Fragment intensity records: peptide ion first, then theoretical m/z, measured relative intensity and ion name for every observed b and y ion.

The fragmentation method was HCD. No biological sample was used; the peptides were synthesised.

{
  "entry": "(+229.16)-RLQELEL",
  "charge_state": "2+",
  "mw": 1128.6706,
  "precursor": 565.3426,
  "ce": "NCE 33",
  "peaks": [[132.102, 9.0, "y1+"], [261.145, 4.0, "y2+"], [374.229, 1.0, "y3+"], [378.732, 44.0, "b4++"], [386.271, 4.0, "b1+"], [435.274, 27.0, "b5++"], [499.355, 2.0, "b2+"], [499.795, 100.0, "b6++"], [627.414, 2.0, "b3+"], [756.457, 5.0, "b4+"], [869.541, 4.0, "b5+"], [998.583, 4.0, "b6+"]]
}

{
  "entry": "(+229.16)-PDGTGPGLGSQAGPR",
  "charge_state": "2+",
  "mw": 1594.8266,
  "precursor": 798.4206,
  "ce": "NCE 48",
  "peaks": [[175.119, 27.0, "y1+"], [272.172, 18.0, "y2+"], [329.193, 23.0, "y3+"], [400.230, 23.0, "y4+"], [442.250, 100.0, "b2+"], [499.271, 19.0, "b3+"], [528.289, 11.0, "y5+"], [600.319, 20.0, "b4+"], [615.321, 7.0, "y6+"], [657.341, 39.0, "b5+"], [672.342, 11.0, "y7+"], [754.393, 4.0, "b6+"], [785.426, 2.0, "y8+"], [811.415, 44.0, "b7+"], [842.448, 4.0, "y9+"], [924.499, 6.0, "b8+"], [939.501, 12.0, "y10+"], [981.520, 6.0, "b9+"], [996.522, 12.0, "y11+"], [1154.591, 28.0, "y13+"]]
}

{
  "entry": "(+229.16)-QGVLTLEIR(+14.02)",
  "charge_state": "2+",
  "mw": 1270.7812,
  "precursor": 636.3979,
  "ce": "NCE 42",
  "peaks": [[189.135, 80.0, "y1+"], [302.219, 100.0, "y2+"], [358.229, 30.0, "b1+"], [415.250, 26.0, "b2+"], [429.276, 2.0, "y7++"], [431.261, 3.0, "y3+"], [514.319, 41.0, "b3+"], [544.345, 4.0, "y4+"], [627.403, 37.0, "b4+"], [645.393, 7.0, "y5+"], [728.450, 45.0, "b5+"], [758.477, 9.0, "y6+"], [841.534, 17.0, "b6+"], [857.545, 3.0, "y7+"], [914.567, 20.0, "y8+"], [970.577, 30.0, "b7+"], [1083.661, 3.0, "b8+"]]
}

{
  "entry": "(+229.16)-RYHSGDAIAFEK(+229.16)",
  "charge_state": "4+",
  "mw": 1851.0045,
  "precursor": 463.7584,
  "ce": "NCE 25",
  "peaks": [[326.697, 13.0, "y3++"], [339.509, 1.0, "b7+++"], [362.216, 1.0, "y4++"], [376.276, 43.0, "y1+"], [473.241, 30.0, "b6++"], [505.318, 54.0, "y2+"], [508.759, 73.0, "b7++"], [565.301, 77.0, "b8++"], [600.820, 100.0, "b9++"], [652.387, 26.0, "y3+"], [674.354, 11.0, "b10++"], [723.424, 8.0, "y4+"], [1016.511, 2.0, "b7+"]]
}